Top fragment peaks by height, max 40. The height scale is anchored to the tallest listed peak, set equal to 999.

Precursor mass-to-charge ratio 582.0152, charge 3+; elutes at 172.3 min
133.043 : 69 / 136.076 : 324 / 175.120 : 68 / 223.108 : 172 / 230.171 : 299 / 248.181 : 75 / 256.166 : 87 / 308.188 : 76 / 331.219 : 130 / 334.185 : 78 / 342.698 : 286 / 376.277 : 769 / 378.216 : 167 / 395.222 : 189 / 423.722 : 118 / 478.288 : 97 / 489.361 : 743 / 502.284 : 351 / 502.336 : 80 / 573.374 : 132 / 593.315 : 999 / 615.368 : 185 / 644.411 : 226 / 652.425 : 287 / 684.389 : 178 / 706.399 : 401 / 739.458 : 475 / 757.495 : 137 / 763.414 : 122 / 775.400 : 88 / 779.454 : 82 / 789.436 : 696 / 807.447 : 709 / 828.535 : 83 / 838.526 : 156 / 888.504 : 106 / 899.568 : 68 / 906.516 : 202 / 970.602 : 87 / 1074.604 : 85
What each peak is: 136.076 Imm-Y, 230.171 cleaved tag, 331.219 b1+, 376.277 y1+, 478.288 b2+, 489.361 y2+, 593.315 b3+, 652.425 y3+, 706.399 b4+, 739.458 y4+, 779.454 a5+, 789.436 b5-H2O+, 807.447 b5+, 838.526 y5+, 888.504 b6-H2O+, 906.516 b6+, 1074.604 b8-H2O+
Top hit: [TMT6plex]-TFDLTVVSYLK[TMT6plex]
Match confidence: confident
Modifications: a TMT 6/10/11-plex tag on the N-terminus and a TMT 6/10/11-plex tag on K11
Chemical formula: C77[13C]8H136N14[15N]2O22
Calculated monoisotopic mass: 1743.0224 Da
Mass error: +0.8 ppm
Cleavages seen: 10 of 10
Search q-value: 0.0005
Source protein: Intermembrane lipid transfer protein VPS13C (VPS13C, Q709C8)
Protein's organism: Homo sapiens
Precursor neutral mass: 1743.024 Da

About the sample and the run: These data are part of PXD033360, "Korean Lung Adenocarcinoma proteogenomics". Source species: Homo sapiens. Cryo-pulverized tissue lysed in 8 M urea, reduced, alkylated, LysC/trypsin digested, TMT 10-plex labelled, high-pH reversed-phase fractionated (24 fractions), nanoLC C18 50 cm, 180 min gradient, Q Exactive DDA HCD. Peptides were generated by digestion with trypsin. The instrument in this experiment was Q Exactive; ions were fragmented by HCD.